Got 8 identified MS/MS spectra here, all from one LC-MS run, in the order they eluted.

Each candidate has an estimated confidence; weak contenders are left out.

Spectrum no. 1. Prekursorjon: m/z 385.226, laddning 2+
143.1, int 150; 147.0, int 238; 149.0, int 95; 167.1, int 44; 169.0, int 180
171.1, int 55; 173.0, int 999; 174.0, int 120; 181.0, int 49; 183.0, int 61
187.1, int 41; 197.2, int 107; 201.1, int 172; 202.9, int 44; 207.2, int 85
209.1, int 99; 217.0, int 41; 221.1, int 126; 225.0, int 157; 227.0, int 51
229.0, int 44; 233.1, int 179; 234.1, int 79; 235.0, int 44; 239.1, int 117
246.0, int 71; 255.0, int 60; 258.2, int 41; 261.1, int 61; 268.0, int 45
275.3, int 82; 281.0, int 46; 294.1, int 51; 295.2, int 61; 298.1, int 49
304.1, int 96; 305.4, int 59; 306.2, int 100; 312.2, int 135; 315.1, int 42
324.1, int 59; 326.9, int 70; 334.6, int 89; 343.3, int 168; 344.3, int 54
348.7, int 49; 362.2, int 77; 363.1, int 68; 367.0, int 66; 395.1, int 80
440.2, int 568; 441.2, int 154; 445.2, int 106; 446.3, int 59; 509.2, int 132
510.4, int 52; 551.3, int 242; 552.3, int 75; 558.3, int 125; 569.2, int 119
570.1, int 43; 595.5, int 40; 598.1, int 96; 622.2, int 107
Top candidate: TVEPPVK
Match confidence: 99%
Bonds covered: 5 of 6; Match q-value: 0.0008; Protein: DNA mismatch repair protein MutL (mutL, D6GSL2); Protein's organism: Filifactor alocis; Precursor neutral mass: 768.437 Da
Explained peaks:
m/z 147.0: y1+
m/z 173.0: a2+
m/z 183.0: b2-H2O+
m/z 201.1: b2+
m/z 246.0: y2+
m/z 312.2: b3-H2O+
m/z 343.3: y3+
m/z 440.2: y4+
m/z 441.2: y4+ isotope
m/z 569.2: y5+
m/z 570.1: y5+ isotope

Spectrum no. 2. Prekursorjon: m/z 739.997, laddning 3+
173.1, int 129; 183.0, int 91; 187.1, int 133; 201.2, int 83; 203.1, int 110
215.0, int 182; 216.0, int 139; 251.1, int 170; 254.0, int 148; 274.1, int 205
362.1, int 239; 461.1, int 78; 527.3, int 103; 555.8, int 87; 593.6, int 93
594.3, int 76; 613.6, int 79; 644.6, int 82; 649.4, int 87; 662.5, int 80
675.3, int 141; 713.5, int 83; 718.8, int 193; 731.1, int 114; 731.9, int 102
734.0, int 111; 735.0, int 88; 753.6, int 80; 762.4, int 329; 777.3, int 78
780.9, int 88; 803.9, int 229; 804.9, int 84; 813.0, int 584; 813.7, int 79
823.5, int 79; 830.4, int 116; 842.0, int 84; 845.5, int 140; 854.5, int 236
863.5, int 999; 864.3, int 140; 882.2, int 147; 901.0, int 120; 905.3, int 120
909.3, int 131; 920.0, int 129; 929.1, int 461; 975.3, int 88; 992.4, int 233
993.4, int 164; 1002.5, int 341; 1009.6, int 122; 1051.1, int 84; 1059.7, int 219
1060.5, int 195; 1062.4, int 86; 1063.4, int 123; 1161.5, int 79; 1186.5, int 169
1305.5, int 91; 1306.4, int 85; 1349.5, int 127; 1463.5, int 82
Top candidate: VDFMTTSSYGHSQETSGEVR
Match confidence: 99%
Bonds covered: 12 of 19; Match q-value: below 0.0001; Protein: Hypoxanthine phosphoribosyltransferase (hpt, D6GR34); Protein's organism: Filifactor alocis; Precursor neutral mass: 2216.969 Da
Explained peaks:
m/z 187.1: a2+
m/z 215.0: b2+
m/z 274.1: y2+
m/z 362.1: b3+
m/z 593.6: y11++
m/z 594.3: b5+
m/z 613.6: b11++
m/z 675.3: y12++
m/z 718.8: y13++
m/z 734.0: p-H2O+++
m/z 762.4: y14++
m/z 777.3: y7+
m/z 803.9: y15-H2O++
m/z 813.0: y15++
m/z 854.5: y16-H2O++
m/z 863.5: y16++
m/z 905.3: y8+
m/z 920.0: y17-H2O++
m/z 929.1: y17++
m/z 975.3: y9-NH3+
m/z 992.4: y9+
m/z 993.4: y9+ isotope
m/z 1002.5: y18++
m/z 1186.5: y11+
m/z 1349.5: y12+

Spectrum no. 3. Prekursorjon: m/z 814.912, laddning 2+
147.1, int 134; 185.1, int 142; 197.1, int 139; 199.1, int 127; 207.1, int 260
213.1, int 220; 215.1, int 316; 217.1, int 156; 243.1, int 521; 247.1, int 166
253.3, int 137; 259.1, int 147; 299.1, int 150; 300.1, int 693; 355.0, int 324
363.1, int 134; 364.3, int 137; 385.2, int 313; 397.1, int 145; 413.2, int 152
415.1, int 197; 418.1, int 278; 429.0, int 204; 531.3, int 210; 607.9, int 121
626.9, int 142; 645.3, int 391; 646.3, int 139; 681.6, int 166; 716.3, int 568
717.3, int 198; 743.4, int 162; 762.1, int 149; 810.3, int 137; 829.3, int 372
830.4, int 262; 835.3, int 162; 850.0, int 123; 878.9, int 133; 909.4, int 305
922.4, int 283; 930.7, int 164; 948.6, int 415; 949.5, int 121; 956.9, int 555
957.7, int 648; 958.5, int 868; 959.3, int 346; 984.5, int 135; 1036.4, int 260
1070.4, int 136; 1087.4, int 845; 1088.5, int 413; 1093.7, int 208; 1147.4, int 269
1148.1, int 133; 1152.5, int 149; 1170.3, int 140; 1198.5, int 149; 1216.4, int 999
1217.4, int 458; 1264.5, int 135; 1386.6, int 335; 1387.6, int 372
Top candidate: LEGLEEELANLNER
Match confidence: 99%
Bonds covered: 10 of 13; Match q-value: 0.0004; Protein: Chaperone protein ClpB (clpB, D6GPV1); Protein's organism: Filifactor alocis; Precursor neutral mass: 1627.809 Da
Explained peaks:
m/z 215.1: a2+
m/z 243.1: b2+
m/z 300.1: b3+
m/z 385.2: a4+
m/z 413.2: b4+
m/z 418.1: y3+
m/z 531.3: y4+
m/z 645.3: y5+
m/z 646.3: y5+ isotope
m/z 716.3: y6+
m/z 717.3: y6+ isotope
m/z 829.3: y7+
m/z 958.5: y8+
m/z 959.3: y8+ isotope
m/z 984.5: b9+
m/z 1070.4: y9-NH3+ or a10+
m/z 1087.4: y9+
m/z 1088.5: y9+ isotope
m/z 1198.5: y10-H2O+
m/z 1216.4: y10+
m/z 1217.4: y10+ isotope
m/z 1386.6: y12+

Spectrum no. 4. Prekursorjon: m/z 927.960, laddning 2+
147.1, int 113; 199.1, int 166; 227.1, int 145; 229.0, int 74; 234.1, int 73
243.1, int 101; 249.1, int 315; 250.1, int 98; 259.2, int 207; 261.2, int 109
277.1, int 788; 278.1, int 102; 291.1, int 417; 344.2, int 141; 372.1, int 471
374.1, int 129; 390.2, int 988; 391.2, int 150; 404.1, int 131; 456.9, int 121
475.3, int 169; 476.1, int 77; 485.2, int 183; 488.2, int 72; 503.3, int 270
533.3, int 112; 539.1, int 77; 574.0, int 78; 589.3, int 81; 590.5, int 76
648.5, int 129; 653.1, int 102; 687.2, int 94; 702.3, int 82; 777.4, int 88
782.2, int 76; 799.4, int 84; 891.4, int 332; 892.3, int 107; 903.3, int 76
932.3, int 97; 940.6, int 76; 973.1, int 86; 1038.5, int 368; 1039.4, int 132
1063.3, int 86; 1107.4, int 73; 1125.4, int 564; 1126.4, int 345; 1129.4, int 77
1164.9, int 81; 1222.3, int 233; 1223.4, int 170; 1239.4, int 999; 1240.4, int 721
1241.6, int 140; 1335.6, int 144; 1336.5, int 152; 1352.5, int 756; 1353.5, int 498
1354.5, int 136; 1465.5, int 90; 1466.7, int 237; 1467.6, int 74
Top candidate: EFLLLNSFNEDEIGSK
Match confidence: 99%
Bonds covered: 13 of 15; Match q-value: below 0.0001; Protein: Magnesium transporter MgtE (mgtE, D6GTE7); Protein's organism: Filifactor alocis; Precursor neutral mass: 1853.905 Da
Explained peaks:
m/z 147.1: y1+
m/z 234.1: y2+
m/z 249.1: a2+
m/z 259.2: b2-H2O+
m/z 277.1: b2+
m/z 291.1: y3+
m/z 372.1: b3-H2O+
m/z 390.2: b3+
m/z 391.2: b3+ isotope
m/z 404.1: y4+
m/z 475.3: a4+
m/z 485.2: b4-H2O+
m/z 503.3: b4+
m/z 533.3: y5+
m/z 702.3: a6+
m/z 777.4: y7+
m/z 799.4: b7-H2O+
m/z 891.4: y8+
m/z 892.3: y8+ isotope
m/z 1038.5: y9+
m/z 1039.4: y9+ isotope
m/z 1107.4: y10-H2O+
m/z 1125.4: y10+
m/z 1126.4: y10+ isotope
m/z 1239.4: y11+
m/z 1240.4: y11+ isotope
m/z 1335.6: y12-NH3+
m/z 1336.5: y12-NH3+ isotope
m/z 1352.5: y12+
m/z 1353.5: y12+ isotope
m/z 1465.5: y13+

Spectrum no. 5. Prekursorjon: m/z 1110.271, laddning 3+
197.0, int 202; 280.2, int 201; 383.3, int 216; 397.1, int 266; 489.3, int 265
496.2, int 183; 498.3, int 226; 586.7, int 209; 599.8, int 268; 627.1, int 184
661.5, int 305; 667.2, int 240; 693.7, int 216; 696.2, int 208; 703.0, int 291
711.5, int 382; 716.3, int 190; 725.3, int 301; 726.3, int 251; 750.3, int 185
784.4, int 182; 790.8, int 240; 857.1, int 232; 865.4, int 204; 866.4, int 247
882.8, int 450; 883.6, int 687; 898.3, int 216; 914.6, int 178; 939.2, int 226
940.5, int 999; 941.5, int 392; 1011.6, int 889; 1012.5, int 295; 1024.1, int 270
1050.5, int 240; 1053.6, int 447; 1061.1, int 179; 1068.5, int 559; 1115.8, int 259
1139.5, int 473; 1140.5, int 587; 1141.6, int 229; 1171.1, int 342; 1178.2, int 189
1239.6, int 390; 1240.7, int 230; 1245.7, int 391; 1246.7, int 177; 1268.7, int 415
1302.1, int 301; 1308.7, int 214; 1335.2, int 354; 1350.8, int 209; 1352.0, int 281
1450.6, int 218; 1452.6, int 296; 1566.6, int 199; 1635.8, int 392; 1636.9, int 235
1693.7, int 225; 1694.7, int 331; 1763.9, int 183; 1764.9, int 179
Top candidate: KIGM(ox)TQIFDENGVMIPVTVVEAGPVVVTQIK
Match confidence: 90%
Bonds covered: 10 of 30; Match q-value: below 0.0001; Protein: Large ribosomal subunit protein uL3 (rplC, D6GQ72); Protein's organism: Filifactor alocis; Precursor neutral mass: 3327.791 Da
Explained peaks:
m/z 489.3: y4+
m/z 725.3: b13++
m/z 790.8: b14++
m/z 865.4: y8-H2O+
m/z 883.6: y8+
m/z 940.5: y9+
m/z 941.5: y9+ isotope
m/z 1011.6: y10+
m/z 1012.5: y10+ isotope
m/z 1050.5: b9+
m/z 1140.5: y11+
m/z 1141.6: y11+ isotope
m/z 1239.6: y12+
m/z 1240.7: y12+ isotope
m/z 1635.8: y16+
m/z 1636.9: y16+ isotope
m/z 1693.7: b15+

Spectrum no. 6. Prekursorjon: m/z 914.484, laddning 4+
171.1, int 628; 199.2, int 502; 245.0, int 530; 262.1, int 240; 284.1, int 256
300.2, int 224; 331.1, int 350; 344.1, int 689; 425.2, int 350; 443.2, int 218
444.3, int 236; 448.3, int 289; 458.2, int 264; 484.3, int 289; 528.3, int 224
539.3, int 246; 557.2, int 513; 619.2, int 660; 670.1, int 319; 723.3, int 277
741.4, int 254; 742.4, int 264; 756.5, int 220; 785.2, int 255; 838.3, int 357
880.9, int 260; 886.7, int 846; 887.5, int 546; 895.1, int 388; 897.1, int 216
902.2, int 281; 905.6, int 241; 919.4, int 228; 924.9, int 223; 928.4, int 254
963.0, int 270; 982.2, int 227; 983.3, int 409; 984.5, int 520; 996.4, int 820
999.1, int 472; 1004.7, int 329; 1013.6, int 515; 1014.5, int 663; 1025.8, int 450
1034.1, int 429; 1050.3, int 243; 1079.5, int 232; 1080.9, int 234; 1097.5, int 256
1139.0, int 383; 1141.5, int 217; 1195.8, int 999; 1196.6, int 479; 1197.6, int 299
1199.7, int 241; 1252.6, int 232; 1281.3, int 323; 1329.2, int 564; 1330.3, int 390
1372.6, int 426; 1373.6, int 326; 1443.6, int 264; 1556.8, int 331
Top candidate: VVTSGIIVDNPGLLEVFDNYKIAVVADDVAHESR
Match confidence: 90%
Bonds covered: 13 of 33; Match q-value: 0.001; Protein: 2-hydroxyglutaryl-CoA dehydratase D-component (hgdB, D6GTN6); Protein's organism: Filifactor alocis; Precursor neutral mass: 3653.907 Da
Explained peaks:
m/z 171.1: a2+
m/z 199.2: b2+
m/z 262.1: y2+
m/z 300.2: b3+
m/z 444.3: b5+
m/z 528.3: y4+
m/z 539.3: b6-H2O+
m/z 557.2: b6+
m/z 741.4: a8+
m/z 886.7: y24+++
m/z 928.4: y8+
m/z 963.0: y26+++
m/z 999.1: y9+
m/z 1139.0: y20++
m/z 1195.8: y21++
m/z 1252.6: y22++
m/z 1329.2: y24++
m/z 1443.6: y26++

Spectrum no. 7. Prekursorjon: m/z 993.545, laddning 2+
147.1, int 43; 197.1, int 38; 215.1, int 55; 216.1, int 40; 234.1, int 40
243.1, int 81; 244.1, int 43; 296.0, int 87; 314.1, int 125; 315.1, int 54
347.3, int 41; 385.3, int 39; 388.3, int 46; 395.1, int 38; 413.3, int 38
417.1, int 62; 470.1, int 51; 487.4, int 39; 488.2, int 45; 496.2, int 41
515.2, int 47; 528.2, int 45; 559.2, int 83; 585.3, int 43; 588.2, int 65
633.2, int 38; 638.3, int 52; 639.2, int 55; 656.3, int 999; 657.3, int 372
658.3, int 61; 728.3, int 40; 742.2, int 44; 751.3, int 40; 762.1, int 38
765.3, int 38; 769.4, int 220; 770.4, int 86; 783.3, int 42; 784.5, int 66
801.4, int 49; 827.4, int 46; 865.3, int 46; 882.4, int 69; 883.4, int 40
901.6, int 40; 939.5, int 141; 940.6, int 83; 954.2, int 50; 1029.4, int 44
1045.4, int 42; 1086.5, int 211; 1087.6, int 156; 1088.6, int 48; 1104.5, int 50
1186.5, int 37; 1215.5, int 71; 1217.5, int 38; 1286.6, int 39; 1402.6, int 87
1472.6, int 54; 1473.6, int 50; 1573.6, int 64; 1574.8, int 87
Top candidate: EIAVTADTVFGIIPPDLSK
Match confidence: 99%
Bonds covered: 15 of 18; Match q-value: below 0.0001; Protein: Polysaccharide pyruvyl transferase CsaB (csaB, E8RK74); Protein's organism: Filifactor alocis; Precursor neutral mass: 1985.075 Da
Explained peaks:
m/z 147.1: y1+
m/z 215.1: a2+
m/z 234.1: y2+
m/z 243.1: b2+
m/z 296.0: b3-H2O+
m/z 314.1: b3+
m/z 347.3: y3+
m/z 385.3: a4+
m/z 395.1: b4-H2O+
m/z 413.3: b4+
m/z 470.1: y9++
m/z 496.2: b5-H2O+
m/z 559.2: y5+
m/z 585.3: b6+
m/z 638.3: y6-H2O+
m/z 639.2: y6-NH3+
m/z 656.3: y6+
m/z 657.3: y6+ isotope
m/z 751.3: y7-H2O+
m/z 769.4: y7+
m/z 770.4: y7+ isotope
m/z 783.3: b8-H2O+
m/z 801.4: b8+
m/z 939.5: y9+
m/z 940.6: y9+ isotope
m/z 1029.4: b10-H2O+
m/z 1086.5: y10+ or b11-H2O+
m/z 1104.5: b11+
m/z 1217.5: b12+
m/z 1286.6: y12+
m/z 1472.6: y14+
m/z 1473.6: y14+ isotope

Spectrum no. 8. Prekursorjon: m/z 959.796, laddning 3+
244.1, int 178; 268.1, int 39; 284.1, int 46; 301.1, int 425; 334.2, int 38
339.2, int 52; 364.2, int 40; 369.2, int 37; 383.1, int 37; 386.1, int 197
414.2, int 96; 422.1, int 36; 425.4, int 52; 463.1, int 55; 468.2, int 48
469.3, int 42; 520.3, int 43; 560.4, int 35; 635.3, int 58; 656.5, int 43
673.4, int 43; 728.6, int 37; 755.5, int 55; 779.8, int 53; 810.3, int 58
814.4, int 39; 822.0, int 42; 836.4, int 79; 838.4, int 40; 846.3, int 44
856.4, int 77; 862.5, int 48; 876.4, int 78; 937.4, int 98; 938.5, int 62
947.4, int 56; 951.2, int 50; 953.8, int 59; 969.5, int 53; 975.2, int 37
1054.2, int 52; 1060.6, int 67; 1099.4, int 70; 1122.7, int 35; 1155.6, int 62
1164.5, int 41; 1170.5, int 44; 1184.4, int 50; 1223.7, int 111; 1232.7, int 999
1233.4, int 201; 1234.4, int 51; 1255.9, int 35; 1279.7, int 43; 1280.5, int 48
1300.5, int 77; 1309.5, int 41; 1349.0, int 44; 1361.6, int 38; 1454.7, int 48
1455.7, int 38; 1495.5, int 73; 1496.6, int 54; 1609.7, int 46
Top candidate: DQGIPGIAESWDISEDNLTYTFHLR
Match confidence: 99%
Bonds covered: 11 of 24; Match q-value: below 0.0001; Protein: ABC transporter, substrate-binding protein, family 5 (HMPREF0389_00804, D6GQ29); Protein's organism: Filifactor alocis; Precursor neutral mass: 2876.366 Da
Explained peaks:
m/z 244.1: b2+
m/z 284.1: b3-NH3+
m/z 301.1: b3+
m/z 386.1: a4+
m/z 414.2: b4+
m/z 635.3: b12++
m/z 673.4: y5+
m/z 836.4: y6+
m/z 862.5: y14++
m/z 937.4: y7+
m/z 938.5: y7+ isotope
m/z 1155.6: y19++
m/z 1164.5: y9+
m/z 1223.7: y21-H2O++
m/z 1232.7: y21++
m/z 1279.7: y10+

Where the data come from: Organism(s): Filifactor alocis. Sample details: material: cells; medium: fastidious anaerobe agar; time: 3 days; extract: tryptic digest (PreOmics iST). The protein sample was treated with trypsin for digestion. Peptides were fragmented with HCD and the spectra were recorded on Orbitrap Fusion. Expect fragment mass errors of up to 0.5 m/z.